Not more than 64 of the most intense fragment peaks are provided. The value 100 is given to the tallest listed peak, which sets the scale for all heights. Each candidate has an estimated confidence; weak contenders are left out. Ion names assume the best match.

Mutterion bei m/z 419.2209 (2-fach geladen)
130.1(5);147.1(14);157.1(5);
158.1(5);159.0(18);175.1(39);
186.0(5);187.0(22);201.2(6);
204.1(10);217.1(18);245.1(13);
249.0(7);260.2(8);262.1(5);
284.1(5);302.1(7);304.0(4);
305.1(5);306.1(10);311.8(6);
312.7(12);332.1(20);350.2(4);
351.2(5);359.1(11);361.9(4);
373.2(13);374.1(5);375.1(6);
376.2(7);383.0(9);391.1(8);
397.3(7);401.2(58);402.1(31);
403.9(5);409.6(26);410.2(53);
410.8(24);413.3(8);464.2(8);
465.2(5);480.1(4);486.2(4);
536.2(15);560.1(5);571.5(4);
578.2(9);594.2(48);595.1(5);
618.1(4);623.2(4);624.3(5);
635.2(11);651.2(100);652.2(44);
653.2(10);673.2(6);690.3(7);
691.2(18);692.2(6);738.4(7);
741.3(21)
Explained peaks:
m/z 147.1: y1+ +K
m/z 260.2: y2+ +I
m/z 373.2: y3+ +L
m/z 536.2: y4+ +Y
m/z 651.2: y5+ +D
m/z 187.0: b2+ +DA
m/z 302.1: b3+ +D
m/z 578.2: b5+ +YL
m/z 691.2: b6+ +I
m/z 130.1: y1-NH3+
m/z 284.1: b3-H2O+
m/z 560.1: b5-H2O+
m/z 673.2: b6-H2O+
m/z 159.0: a2+
m/z 410.2: parent-H2O++
m/z 652.2: y5+ isotope
m/z 692.2: b6+ isotope
Likeliest peptide: DADYLIK (0.99)
Molecular formula: C38H60N8O13
Monoisotopic mass: 836.4280 Da
Precursor error: -0.9 ppm
Bond coverage: 5 of 6
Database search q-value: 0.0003

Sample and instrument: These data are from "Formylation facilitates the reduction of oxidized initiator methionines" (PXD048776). The sample derives from Escherichia coli. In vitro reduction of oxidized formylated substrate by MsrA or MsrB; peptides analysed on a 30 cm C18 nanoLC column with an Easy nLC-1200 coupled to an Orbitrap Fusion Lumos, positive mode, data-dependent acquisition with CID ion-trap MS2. Experimental condition: method: C18 nanoLC, Orbitrap Fusion Lumos, positive mode, DDA CID. Proteins were proteolysed with trypsin. The peptide ions were fragmented by CID. The fragment scans are low resolution (about ±0.5 m/z).